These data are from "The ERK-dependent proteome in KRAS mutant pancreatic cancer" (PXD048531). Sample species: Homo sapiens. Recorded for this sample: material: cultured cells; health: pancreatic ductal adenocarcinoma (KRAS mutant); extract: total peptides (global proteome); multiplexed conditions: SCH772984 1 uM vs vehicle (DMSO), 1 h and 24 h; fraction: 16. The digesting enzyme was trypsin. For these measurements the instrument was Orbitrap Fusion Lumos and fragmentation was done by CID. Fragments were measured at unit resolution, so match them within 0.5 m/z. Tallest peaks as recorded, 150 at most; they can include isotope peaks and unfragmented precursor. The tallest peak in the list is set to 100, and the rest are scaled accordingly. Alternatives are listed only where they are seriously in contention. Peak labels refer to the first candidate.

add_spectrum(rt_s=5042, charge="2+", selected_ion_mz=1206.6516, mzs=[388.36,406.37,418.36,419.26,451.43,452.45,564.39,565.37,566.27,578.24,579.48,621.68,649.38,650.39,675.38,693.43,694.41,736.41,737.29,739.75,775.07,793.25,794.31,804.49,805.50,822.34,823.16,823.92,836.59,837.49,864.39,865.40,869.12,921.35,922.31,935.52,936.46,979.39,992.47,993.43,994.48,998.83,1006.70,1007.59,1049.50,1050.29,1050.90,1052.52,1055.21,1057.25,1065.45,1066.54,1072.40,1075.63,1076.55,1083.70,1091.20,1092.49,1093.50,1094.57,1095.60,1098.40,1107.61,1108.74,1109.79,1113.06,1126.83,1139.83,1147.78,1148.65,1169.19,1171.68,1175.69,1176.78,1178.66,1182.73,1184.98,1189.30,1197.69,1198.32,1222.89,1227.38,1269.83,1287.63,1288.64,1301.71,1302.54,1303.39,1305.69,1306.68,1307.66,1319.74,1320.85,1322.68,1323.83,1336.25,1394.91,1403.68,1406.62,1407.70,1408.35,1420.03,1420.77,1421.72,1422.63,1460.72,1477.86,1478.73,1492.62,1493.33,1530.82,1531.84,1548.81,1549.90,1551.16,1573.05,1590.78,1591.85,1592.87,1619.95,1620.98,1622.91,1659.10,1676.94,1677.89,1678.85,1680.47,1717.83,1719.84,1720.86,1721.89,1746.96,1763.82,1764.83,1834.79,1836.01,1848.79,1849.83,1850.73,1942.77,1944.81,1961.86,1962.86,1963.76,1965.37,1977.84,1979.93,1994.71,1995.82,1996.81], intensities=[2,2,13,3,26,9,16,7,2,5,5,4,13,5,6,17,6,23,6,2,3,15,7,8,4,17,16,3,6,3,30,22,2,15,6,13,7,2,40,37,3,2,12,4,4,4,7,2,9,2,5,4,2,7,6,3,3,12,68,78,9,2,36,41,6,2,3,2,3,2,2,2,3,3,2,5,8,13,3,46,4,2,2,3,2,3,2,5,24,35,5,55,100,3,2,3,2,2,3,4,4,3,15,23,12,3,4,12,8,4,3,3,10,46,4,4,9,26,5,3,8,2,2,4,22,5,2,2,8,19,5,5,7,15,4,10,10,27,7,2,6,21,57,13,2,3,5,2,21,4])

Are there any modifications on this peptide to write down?
Modified: yes (a TMTpro tag on the N-terminus, carbamidomethylation on C2 and a TMTpro tag on K18).

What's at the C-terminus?
Lysine (K)

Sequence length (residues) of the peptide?
A total of 18 residues.

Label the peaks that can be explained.
418.36 b1, 419.26 b1 iso1, 451.43 y1, 452.45 y1 iso1, 564.39 y2, 565.37 y2 iso1, 578.24 b2, 649.38 b3, 650.39 b3 iso1, 675.38 y3-H2O, 693.43 y3, 694.41 y3 iso1, 736.41 b4, 737.29 b4 iso1, 793.25 b5, 794.31 b5 iso1, 804.49 y4-H2O, 822.34 y4, 864.39 b6, 921.35 b7, 922.31 b7 iso1, 935.52 y5, 936.46 y5 iso1, 992.47 b8, 1006.70 y6, 1007.59 y6 iso1, 1093.50 b9, 1107.61 y7, 1287.63 b11-H2O, 1288.64 b11-H2O iso1, 1301.71 y9-H2O, 1302.54 y9-H2O iso1, 1305.69 b11, 1319.74 y9, 1403.68 y10-NH3, 1406.62 b12, 1420.77 y10, 1530.82 y12-H2O, 1548.81 y12, 1590.78 b14, 1619.95 y13, 1676.94 y14, 1719.84 b15, 1746.96 y15-NH3, 1763.82 y15, 1848.79 b16, 1961.86 b17

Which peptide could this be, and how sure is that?
[TMTpro]-LC[Carbamidomethyl]ASGAGATPDTAIEEIK[TMTpro]
Certainty: 99%

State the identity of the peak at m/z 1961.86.
m/z 1961.86 = b17; the first 17 residues (LCASGAGATPDTAIEEI), charge 1+.

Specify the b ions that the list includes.
b1, b2, b3, b4, b5, b6, b7, b8, b9, b11, b12, b14, b15, b16 and b17.

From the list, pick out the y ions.
y1, y2, y3, y4, y5, y6, y7, y9, y10, y12, y13, y14 and y15.